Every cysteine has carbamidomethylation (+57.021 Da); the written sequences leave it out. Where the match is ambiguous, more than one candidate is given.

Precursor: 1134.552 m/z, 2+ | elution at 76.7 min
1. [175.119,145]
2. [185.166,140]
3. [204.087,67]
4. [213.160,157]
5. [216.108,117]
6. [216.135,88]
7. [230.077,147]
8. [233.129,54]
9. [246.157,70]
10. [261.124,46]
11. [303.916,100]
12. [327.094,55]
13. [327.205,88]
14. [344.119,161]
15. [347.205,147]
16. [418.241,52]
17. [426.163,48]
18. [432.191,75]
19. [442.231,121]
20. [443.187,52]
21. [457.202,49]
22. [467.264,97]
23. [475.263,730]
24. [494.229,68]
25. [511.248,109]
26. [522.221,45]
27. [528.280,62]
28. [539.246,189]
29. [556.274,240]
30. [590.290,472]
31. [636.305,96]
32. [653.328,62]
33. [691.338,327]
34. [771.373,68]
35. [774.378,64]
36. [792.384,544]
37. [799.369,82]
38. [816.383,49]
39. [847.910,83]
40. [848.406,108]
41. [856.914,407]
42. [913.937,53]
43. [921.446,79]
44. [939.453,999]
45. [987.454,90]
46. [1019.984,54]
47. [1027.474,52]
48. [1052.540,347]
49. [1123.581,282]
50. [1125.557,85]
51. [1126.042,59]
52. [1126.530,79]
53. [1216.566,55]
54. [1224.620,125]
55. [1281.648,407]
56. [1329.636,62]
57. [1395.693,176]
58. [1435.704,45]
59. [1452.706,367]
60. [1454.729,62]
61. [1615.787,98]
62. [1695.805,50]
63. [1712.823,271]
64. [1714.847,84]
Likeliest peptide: IVNDNPYGNGTAIFTTN[Deamidated]GATAR - 0.99
PTMs: deamidation on N17 | Matched intensity: 87% | Bonds covered: 20 of 21 | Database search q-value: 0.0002 | Protein: Methylmalonate-semialdehyde/malonate-semialdehyde dehydrogenase [acylating], mitochondrial (Aldh6a1, Q9EQ20) | Residues: 437-458 | Taxon: Mus musculus | Residues the ladder does not order: I1-V2
Assignments: 175.119 [y1] | 185.166 [a2] | 213.160 [b2] | 230.077 [int ND] | 233.129 [int PY-CO] | 246.157 [y2] | 261.124 [int PY] | 327.205 [b3] | 344.119 [int NDN] | 347.205 [y3] | 418.241 [y4] | 432.191 [int NPYG] | 442.231 [b4] | 443.187 [int VNDN] | 475.263 [y5] | 528.280 [a5] | 539.246 [b5-NH3] | 556.274 [b5] | 590.290 [y6] | 636.305 [b6-NH3] | 653.328 [b6] | 691.338 [y7] | 774.378 [y8-H2O] | 792.384 [y8] | 799.369 [b7-NH3] | 816.383 [b7] | 847.910 [y17-H2O++] | 848.406 [y17-NH3++] | 856.914 [y17++] | 913.937 [y18++] | 921.446 [y9-H2O] | 939.453 [y9] | 987.454 [b9] | 1052.540 [y10] | 1123.581 [y11] | 1125.557 [precursor-H2O++] | 1126.042 [precursor-NH3++] | 1216.566 [b12] | 1224.620 [y12] | 1281.648 [y13] | 1329.636 [b13] | 1395.693 [y14] | 1452.706 [y15] | 1615.787 [y16] | 1695.805 [y17-NH3] | 1712.823 [y17]

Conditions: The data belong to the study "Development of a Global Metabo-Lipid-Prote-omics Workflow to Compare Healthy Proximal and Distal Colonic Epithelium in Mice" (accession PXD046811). The sample was taken from Mus musculus. Recorded for this sample: genotype: wild type; health: healthy. Digestion: trypsin. Note that the data were acquired on Q Exactive HF-X with HCD fragmentation.